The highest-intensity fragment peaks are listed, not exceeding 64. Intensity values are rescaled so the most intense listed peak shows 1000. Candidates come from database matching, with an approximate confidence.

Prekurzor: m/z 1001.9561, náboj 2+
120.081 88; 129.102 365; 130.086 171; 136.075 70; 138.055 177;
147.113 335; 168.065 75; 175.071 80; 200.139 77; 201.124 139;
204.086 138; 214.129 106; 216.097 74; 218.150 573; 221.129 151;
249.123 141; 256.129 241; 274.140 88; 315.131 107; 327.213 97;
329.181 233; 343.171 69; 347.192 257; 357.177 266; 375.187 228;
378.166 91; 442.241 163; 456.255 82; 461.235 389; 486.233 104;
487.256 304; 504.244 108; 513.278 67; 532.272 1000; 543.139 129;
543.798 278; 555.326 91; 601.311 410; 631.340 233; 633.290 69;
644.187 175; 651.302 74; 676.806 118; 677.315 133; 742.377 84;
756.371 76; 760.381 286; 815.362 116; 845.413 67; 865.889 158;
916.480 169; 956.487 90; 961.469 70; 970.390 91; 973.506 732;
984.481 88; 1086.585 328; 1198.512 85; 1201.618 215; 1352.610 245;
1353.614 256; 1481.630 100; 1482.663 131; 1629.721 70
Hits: {"SSVTFEC(+47.98)DLGREVANEAK": 0.90}
Modifications: trioxidation on C7 | Theoretical neutral mass: 2001.8949 Da | Mass error: +1.3 ppm | Share of listed intensity explained: 82% | Cleavages seen: 15 of 17 | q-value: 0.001 | Protein match: Polymeric immunoglobulin receptor (Pigr, O70570) | Stretches of unproven order: F5-E6
Fragment ions: [(532.272, "y5"), (973.506, "y9"), (218.150, "y2"), (601.311, "y11++"), (461.235, "y4"), (129.102, "y1-H2O"), (147.113, "y1"), (1086.585, "y10"), (487.256, "y9++"), (760.381, "y7"), (543.798, "y10++"), (357.177, "b4-H2O"), (347.192, "y3"), (1353.614, "y12 13C"), (1352.610, "y12"), (256.129, "b3-H2O"), (631.340, "y6"), (329.181, "y3-H2O"), (375.187, "b4"), (1201.618, "y11"), (130.086, "y1-NH3"), (916.480, "y8"), (442.241, "internal DLGR"), (221.129, "internal TF-CO"), (249.123, "internal TF"), (201.124, "y2-NH3"), (543.139, "internal FEC(+47.98)D"), (676.806, "y12++"), (504.244, "b5-H2O"), (315.131, "internal ANE"), (214.129, "internal GR"), (327.213, "internal LGR"), (378.166, "internal TFE"), (956.487, "y9-NH3"), (120.081, "immonium F"), (274.140, "b3"), (742.377, "y7-H2O"), (456.255, "internal LGRE"), (175.071, "b2"), (200.139, "y2-H2O"), (651.302, "b6"), (343.171, "internal GRE"), (633.290, "b6-H2O")]

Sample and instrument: The analysed material came from Mus musculus. The sample: genotype: wild type; material: intestine; extract: integral membrane fraction (carbonate-extracted); time: adult. Digest: trypsin.